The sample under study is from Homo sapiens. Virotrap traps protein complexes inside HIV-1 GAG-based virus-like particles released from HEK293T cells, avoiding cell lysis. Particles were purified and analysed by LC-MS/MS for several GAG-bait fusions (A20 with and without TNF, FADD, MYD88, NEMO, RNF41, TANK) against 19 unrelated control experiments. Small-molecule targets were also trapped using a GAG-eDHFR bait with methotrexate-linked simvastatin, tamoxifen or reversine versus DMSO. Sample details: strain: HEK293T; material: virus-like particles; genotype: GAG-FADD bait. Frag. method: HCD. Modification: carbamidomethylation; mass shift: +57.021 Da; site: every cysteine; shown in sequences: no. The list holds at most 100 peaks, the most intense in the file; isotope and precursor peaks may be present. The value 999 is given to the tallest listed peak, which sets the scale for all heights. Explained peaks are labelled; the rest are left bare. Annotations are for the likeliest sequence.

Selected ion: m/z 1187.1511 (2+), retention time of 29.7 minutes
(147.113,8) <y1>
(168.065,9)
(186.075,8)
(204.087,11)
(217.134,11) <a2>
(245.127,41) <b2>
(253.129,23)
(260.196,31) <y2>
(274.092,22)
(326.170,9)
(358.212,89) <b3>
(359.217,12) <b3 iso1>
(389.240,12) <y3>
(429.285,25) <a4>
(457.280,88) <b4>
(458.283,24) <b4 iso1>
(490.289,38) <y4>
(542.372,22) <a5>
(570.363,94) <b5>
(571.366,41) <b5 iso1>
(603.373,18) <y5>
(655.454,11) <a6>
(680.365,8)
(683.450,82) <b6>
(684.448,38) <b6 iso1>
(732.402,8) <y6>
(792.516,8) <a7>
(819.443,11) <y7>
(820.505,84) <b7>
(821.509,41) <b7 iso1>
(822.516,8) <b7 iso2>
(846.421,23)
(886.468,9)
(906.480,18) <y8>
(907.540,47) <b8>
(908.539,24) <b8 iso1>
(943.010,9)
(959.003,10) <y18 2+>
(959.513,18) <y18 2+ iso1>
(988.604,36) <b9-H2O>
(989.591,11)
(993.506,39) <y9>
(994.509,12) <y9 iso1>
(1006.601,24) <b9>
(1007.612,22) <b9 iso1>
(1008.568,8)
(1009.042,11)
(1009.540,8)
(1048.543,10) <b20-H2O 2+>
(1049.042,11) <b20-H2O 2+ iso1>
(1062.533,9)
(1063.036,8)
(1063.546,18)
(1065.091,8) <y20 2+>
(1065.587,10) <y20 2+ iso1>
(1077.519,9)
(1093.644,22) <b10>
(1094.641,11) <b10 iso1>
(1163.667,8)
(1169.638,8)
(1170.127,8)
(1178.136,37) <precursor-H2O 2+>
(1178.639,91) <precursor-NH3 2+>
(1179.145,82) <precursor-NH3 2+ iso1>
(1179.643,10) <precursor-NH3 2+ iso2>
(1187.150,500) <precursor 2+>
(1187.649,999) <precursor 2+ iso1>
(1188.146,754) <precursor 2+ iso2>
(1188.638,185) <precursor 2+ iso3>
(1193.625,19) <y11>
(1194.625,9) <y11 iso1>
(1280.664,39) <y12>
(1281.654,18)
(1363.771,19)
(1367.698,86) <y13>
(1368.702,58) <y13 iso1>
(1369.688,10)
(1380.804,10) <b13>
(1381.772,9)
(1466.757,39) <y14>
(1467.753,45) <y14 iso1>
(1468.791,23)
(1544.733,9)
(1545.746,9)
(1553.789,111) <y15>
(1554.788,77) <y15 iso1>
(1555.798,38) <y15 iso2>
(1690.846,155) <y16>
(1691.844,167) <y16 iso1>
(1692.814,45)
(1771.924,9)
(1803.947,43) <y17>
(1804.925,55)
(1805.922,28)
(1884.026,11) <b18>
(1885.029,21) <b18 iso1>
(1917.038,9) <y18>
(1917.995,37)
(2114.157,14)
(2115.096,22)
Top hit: PFLVLLHSVSSSLSSSELTELK
Estimated probability: 0.99
Elemental formula: C107H177N25O35; Calculated monoisotopic mass: 2372.2839 Da; Mass error: +1.6 ppm; Share of listed intensity explained: 90%; Bond coverage: 19 of 21; Protein: FAS-associated death domain protein (FADD, Q13158); Residues: 3-24; Species: Homo sapiens; Measured neutral mass: 2372.288 Da